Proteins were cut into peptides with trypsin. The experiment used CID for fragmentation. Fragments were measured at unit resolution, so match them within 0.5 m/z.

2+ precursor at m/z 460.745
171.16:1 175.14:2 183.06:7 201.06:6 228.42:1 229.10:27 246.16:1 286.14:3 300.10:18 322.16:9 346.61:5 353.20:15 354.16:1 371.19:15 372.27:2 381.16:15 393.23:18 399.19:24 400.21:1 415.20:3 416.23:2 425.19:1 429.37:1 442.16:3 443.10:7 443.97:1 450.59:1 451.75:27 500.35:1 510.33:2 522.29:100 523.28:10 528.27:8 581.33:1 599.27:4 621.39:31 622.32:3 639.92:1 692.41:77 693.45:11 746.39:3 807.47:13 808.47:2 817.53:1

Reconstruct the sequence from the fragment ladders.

Neutral mass 919.475 Da (precursor m/z 460.745, 2+).

y series, reading in from the C-terminus, initial value water plus a proton (19.018):
y1 175.14: +156.12 = R
y2 322.16: +147.02 = F
y3 393.23: +71.07 = A
y4 522.29: +129.06 = E
y5 621.39: +99.10 = V
y6 692.41: +71.02 = A
y7 807.47: +115.06 = D
Last y -> MH+ (whole peptide): 113.01 = L/I

b series, read from the N-terminus, beginning at a proton (1.007):
b2 229.10: +228.09 = perhaps D + L/I, or E + V, or M + P, or N + N (order unknown)
b3 300.10: +71.00 = A
b4 399.19: +99.09 = V
b5 528.27: +129.08 = E
b6 599.27: +71.00 = A
b7 746.39: +147.12 = F
Subtract the last b ion from the whole peptide (MH+, less water): 156.08 = R

Assigned peptide LDAVEAFR, theoretical mass 919.476 Da. The mass differences alone cannot distinguish L from I.

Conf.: 0.99
Marked peaks: [(522.29, "y4"), (692.41, "y6"), (621.39, "y5"), (229.10, "b2"), (451.75, "precursor-18^2"), (399.19, "b4"), (393.23, "y3"), (300.10, "b3"), (371.19, "a4"), (381.16, "b4-18"), (807.47, "y7"), (693.45, "y6 iso1"), (523.28, "y4 iso1"), (322.16, "y2"), (528.27, "b5"), (201.06, "a2"), (346.61, "y6^2"), (599.27, "b6"), (746.39, "b7"), (622.32, "y5 iso1"), (510.33, "b5-18"), (808.47, "y7 iso1"), (175.14, "y1"), (400.21, "b4 iso1")]